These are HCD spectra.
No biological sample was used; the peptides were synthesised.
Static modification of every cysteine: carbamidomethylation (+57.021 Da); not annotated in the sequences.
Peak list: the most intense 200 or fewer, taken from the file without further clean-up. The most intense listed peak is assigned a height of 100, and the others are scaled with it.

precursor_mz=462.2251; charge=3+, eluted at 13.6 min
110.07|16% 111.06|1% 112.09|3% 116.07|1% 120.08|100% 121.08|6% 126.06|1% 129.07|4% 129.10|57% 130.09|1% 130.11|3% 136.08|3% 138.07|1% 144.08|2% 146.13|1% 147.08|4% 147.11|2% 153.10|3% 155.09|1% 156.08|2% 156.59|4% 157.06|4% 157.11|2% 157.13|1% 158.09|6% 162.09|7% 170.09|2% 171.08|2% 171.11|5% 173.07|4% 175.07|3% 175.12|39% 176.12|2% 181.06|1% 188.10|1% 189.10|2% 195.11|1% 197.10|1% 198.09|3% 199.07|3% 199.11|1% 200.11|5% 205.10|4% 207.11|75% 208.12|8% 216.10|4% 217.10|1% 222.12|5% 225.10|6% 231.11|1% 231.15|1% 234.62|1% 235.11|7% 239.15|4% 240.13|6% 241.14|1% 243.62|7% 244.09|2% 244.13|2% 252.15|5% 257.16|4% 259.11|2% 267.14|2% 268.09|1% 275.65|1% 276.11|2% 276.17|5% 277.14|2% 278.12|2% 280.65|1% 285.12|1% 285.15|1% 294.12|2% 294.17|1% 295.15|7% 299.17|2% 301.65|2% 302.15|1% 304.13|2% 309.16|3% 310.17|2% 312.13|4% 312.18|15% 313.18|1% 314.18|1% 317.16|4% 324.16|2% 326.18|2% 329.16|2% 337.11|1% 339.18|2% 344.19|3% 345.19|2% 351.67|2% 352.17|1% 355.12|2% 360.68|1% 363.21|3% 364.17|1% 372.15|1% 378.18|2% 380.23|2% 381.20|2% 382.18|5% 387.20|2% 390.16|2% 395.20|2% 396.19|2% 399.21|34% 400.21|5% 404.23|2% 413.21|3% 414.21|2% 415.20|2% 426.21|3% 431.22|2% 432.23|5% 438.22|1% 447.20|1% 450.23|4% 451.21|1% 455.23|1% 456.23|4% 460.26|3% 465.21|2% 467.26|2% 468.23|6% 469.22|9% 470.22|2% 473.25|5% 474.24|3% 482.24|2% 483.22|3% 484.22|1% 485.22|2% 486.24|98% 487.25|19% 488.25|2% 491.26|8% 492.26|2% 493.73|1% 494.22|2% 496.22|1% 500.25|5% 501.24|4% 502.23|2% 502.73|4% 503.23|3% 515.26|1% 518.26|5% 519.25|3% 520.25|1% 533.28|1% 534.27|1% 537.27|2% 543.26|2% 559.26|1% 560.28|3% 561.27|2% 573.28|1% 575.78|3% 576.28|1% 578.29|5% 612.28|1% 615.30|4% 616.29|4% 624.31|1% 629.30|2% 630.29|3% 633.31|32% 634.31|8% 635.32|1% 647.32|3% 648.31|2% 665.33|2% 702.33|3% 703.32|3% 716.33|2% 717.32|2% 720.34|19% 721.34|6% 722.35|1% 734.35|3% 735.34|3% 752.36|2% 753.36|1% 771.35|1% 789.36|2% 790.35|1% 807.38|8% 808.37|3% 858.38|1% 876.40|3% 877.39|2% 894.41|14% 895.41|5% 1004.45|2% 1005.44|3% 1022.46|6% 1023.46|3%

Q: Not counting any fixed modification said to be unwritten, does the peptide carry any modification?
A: Nope.

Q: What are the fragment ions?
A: 175.12 y1 +R, 312.18 y2 +H, 156.59 y2(2+), 399.21 y3 +S, 200.11 y3(2+), 486.24 y4 +S, 243.62 y4(2+), 633.31 y5 +F, 317.16 y5(2+), 720.34 y6 +S, 360.68 y6(2+), 807.38 y7 +S, 894.41 y8 +S, 1022.46 y9 +Q, 575.78 y10(2+) +K, 235.11 b2 +SF, 363.21 b3 +K, 491.26 b4 +Q, 578.29 b5 +S, 665.33 b6 +S, 752.36 b7 +S, 493.73 b9(2+) +FS, 157.11 y1-H2O, 158.09 y1-NH3, 294.17 y2-H2O, 295.15 y2-NH3, 381.20 y3-H2O, 382.18 y3-NH3, 468.23 y4-H2O, 469.22 y4-NH3, 234.62 y4-H2O(2+), 615.30 y5-H2O, 616.29 y5-NH3, 702.33 y6-H2O, 703.32 y6-NH3, 351.67 y6-H2O(2+), 789.36 y7-H2O, 790.35 y7-NH3, 876.40 y8-H2O, 1004.45 y9-H2O, 1005.44 y9-NH3, 502.73 y9-H2O(2+), 345.19 b3-H2O, 473.25 b4-H2O, 560.28 b5-H2O, 561.27 b5-NH3, 280.65 b5-H2O(2+), 647.32 b6-H2O, 648.31 b6-NH3, 324.16 b6-H2O(2+), 734.35 b7-H2O, 485.22 b9-NH3(2+), 207.11 a2, 147.08 int. SS-CO, 157.06 int. SS-H2O, 175.07 int. SS, 188.10 int. QS-CO, 197.10 int. SH-CO, 198.09 int. QS-H2O, 216.10 int. QS, 225.10 int. SH, 257.16 int. KQ, 276.17 int. FK, 294.12 int. SSH-H2O, 312.13 int. SSH, 326.18 int. KQS-H2O, 344.19 int. KQS, 390.16 int. QSSS, 404.23 int. FKQ, 110.07 immonium H, 112.09 immonium R-NH3, 120.08 immonium F, 121.08 immonium F M+1, 176.12 y1 M+1, 208.12 a2 M+1, 217.10 int. QS M+1, 313.18 y2 M+1, 352.17 y6-H2O(2+) M+1, 400.21 y3 M+1, 470.22 y4-NH3 M+1, 487.25 y4 M+1, 488.25 y4 M+2, 492.26 b4 M+1, 503.23 y9-H2O(2+) M+1, 576.28 y10(2+) M+1, 634.31 y5 M+1, 635.32 y5 M+2, 721.34 y6 M+1, 722.35 y6 M+2, 753.36 b7 M+1, 808.37 y7 M+1, 895.41 y8 M+1

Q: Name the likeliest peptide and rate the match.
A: SFKQSSSFSSHR 99%

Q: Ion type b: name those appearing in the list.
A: b2, b3, b4, b5, b6, b7 and b9.

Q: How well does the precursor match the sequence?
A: The theoretical m/z is 462.2250, which gives an error of +0.2 ppm.

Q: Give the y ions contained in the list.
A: y1, y2, y3, y4, y5, y6, y7, y8, y9 and y10.

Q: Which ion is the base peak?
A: That's immonium F at m/z 120.08, in other words the immonium ion of phenylalanine.